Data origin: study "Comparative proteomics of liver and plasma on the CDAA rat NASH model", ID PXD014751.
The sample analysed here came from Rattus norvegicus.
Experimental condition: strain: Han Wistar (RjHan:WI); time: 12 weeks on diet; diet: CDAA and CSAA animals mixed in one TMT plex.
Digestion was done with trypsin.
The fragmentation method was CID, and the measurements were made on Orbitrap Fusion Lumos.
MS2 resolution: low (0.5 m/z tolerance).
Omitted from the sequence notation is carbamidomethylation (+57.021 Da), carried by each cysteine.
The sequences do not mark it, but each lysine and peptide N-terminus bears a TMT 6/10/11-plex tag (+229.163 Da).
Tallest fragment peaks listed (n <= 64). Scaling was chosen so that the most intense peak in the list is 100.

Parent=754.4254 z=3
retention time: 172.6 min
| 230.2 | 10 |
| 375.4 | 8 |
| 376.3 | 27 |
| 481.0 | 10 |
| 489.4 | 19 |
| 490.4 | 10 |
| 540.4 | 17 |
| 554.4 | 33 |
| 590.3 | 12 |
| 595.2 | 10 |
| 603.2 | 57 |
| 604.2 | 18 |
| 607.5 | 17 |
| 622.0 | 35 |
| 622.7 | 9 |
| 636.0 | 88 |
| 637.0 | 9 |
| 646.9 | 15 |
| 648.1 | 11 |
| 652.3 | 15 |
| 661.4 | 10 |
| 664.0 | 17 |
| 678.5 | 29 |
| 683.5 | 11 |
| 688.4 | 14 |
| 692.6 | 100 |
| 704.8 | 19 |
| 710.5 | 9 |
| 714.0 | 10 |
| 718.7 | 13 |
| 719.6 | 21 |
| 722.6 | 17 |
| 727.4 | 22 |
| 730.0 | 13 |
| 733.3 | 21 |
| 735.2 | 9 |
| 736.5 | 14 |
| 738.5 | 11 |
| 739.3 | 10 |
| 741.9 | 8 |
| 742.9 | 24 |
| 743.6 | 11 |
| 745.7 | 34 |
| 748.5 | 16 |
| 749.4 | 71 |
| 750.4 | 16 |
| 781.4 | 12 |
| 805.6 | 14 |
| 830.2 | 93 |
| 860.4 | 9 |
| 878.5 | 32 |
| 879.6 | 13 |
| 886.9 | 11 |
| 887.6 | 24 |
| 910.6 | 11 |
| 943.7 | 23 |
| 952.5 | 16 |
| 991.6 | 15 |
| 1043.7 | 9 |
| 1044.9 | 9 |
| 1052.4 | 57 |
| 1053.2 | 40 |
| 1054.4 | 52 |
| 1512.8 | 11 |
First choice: EEDKFYLEPYLK
Conf.: 99%
Chemical formula: C99[13C]12H168N17[15N]3O29
Calculated monoisotopic mass: 2260.2600 Da
Precursor error: -2.5 ppm
Intensity explained: 51%
Bond coverage: 11 of 11
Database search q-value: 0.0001
Measured neutral mass: 2260.254 Da
Peptide ends: one end was not made by the enzyme
Order not fixed by the main ion series: none
Peak identities: y4^2 = 375.4, y1 = 376.3, b4^2 = 481.0, y2 = 489.4, b5^2 = 554.4, b3 = 603.2, b3+i = 604.2, b6^2 = 636.0, y3 = 652.3, b7-H2O^2 = 683.5, b7^2 = 692.6, y4 = 749.4, y4+i = 750.4, b9^2 = 805.6, y9^2 = 830.2, y5 = 878.5, y5+i = 879.6, b10^2 = 886.9, y10^2 = 887.6, b11^2 = 943.7, y11^2 = 952.5, y6 = 991.6, b8 = 1512.8